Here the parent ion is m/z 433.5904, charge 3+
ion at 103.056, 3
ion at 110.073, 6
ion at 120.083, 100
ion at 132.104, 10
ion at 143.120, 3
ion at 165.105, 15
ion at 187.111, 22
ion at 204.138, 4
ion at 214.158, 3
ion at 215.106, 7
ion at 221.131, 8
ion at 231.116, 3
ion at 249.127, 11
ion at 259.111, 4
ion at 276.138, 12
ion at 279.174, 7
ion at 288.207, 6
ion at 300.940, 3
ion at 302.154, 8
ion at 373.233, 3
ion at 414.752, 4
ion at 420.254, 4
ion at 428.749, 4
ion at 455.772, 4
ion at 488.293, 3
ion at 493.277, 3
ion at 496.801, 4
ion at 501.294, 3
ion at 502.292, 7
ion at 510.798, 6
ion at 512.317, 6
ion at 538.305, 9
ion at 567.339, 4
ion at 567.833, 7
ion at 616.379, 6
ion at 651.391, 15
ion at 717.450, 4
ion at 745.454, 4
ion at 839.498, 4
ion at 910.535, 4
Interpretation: FQLAGHRPIFL (prob. 99%)
Molecular formula: C63H95N17O13 | Source protein: Tyrosine--tRNA ligase (tyrS, A0A1D2LXI2) | Residues: 58-68 | Taxon: Brochothrix thermosphacta | Measured neutral mass: 1297.749 Da | Peptide ends: one end was not made by the enzyme | Residues the ladder does not order: F1-Q2, G5-I9
Assigned peaks:
110.073: immonium H
120.083: immonium F
132.104: y1
259.111: b2-NH3
276.138: b2
279.174: y2
420.254: y7++
455.772: y8++
510.798: b9++
512.317: y9++
567.833: y10-NH3++
839.498: y7
910.535: y8

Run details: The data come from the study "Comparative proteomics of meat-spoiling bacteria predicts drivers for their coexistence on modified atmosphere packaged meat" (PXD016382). Recorded for this sample: material: bacterial cells; medium: meat simulation medium; time: exponential growth phase. Proteolysis: trypsin. Note that the data were acquired on Q Exactive HF-X with HCD fragmentation.